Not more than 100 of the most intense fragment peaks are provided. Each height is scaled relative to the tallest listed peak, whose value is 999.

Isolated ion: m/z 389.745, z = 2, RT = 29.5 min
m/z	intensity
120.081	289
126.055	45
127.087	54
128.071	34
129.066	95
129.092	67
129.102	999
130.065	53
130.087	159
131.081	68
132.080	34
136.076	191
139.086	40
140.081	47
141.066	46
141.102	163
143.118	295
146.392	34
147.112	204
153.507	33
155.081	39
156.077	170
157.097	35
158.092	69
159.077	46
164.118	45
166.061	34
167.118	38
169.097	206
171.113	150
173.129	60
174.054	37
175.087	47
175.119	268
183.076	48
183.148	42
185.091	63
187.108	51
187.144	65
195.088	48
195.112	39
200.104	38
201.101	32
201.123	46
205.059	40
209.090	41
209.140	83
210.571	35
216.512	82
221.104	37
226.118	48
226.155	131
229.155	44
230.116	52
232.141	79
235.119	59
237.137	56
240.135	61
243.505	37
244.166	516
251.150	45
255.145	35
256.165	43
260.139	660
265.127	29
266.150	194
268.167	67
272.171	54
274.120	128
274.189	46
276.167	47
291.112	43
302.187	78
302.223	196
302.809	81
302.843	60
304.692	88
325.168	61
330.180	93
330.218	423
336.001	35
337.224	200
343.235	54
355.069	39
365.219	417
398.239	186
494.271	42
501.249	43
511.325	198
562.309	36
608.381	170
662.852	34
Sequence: VAPPAVPK (prob. 0.98)
Elemental formula: C37H63N9O9
Calculated mass: 777.4749 Da
Explained intensity: 39%
Backbone bonds with an ion: 6 of 7
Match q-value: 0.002
Termini: one end was not made by the enzyme
Peak labels: 129.10 y1-H2O | 130.09 y1-NH3 | 143.12 a2 | 147.11 y1 | 171.11 b2 | 226.16 y2-H2O | 244.17 y2 | 256.17 y5²⁺ | 266.15 int. APP | 268.17 b3 | 304.69 y6²⁺ | 337.22 a4 | 343.24 y3 | 365.22 b4 | 511.33 y5 | 608.38 y6

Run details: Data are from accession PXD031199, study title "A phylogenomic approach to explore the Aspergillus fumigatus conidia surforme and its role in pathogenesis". The sample: material: conidial surface peptides (trypsin shaving); medium: potato dextrose agar. The protease here was trypsin. The spectra were recorded on Q Exactive HF.